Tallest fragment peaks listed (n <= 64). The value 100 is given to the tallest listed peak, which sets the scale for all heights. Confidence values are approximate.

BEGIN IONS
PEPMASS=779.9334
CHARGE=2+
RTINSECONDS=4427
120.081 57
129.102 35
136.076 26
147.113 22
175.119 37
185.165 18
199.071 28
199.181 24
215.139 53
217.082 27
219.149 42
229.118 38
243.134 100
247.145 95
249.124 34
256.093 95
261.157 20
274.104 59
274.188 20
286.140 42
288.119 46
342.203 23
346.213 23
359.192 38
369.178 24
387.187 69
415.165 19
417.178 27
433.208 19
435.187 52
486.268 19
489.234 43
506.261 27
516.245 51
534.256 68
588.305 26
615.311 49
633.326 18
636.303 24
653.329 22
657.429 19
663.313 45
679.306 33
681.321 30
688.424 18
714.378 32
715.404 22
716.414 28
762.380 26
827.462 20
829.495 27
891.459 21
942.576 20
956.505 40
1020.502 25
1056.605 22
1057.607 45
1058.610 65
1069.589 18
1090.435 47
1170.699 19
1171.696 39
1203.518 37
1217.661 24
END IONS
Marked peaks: 129.10 (y1-H2O) | 147.11 (y1) | 215.14 (a2) | 243.13 (b2) | 342.20 (b3) | 688.42 (y6) | 714.38 (y13-H2O^2) | 1217.66 (y11)
Best candidate: IEVSEEAILDIISK - 90%
Cleavages seen: 4 of 13 | Order not fixed by the main ion series: I1-E2, S4-I8, L9-S13

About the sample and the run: The protease used was trypsin. Note that the data were acquired on Orbitrap Exploris 480 with HCD fragmentation.